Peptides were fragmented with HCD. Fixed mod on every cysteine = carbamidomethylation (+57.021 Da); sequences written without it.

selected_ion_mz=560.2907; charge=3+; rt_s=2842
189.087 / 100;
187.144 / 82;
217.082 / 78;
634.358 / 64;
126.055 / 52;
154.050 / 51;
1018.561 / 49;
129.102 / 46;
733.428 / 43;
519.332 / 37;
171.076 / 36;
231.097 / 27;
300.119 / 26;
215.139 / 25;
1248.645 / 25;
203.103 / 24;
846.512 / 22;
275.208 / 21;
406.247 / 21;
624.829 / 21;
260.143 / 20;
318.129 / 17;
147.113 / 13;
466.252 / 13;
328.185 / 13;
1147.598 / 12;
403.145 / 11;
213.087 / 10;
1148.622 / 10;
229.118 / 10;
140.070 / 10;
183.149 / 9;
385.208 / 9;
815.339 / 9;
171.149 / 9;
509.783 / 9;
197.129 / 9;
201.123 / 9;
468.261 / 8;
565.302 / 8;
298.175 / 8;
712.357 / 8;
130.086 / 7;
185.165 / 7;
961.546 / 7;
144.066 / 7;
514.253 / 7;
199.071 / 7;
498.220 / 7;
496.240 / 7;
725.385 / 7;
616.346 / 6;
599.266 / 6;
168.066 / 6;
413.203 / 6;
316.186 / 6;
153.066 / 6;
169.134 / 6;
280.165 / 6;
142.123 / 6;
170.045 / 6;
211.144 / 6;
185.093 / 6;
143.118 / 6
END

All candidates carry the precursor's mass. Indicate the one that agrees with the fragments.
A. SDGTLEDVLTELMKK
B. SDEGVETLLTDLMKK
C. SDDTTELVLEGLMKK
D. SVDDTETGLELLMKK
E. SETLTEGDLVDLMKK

Select E (SETLTEGDLVDLMKK).

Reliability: 0.99
Assignments: 129.10 is y1-H2O, 130.09 is y1-NH3, 147.11 is y1, 187.14 is internal-TL-CO, 189.09 is a2, 197.13 is internal-TL-H2O, 199.07 is b2-H2O, 201.12 is internal-DL-CO, 203.10 is internal-ET-CO, 213.09 is internal-ET-H2O, 215.14 is internal-TL, 217.08 is b2, 229.12 is internal-DL, 231.10 is internal-ET, 260.14 is internal-MK, 275.21 is y2, 298.18 is internal-TLT-H2O, 300.12 is b3-H2O, 316.19 is internal-TLT, 318.13 is b3, 328.19 is internal-DLV, 385.21 is internal-GDLV, 403.15 is internal-TEGD, 406.25 is y3, 413.20 is b4-H2O, 509.78 is y9²⁺, 514.25 is b5-H2O, 519.33 is y4, 565.30 is y10-H2O²⁺, 616.35 is y5-H2O, 624.83 is y11²⁺, 634.36 is y5, 733.43 is y6, 815.34 is b8-H2O, 846.51 is y7, 961.55 is y8, 1018.56 is y9, 1147.60 is y10, 1248.65 is y11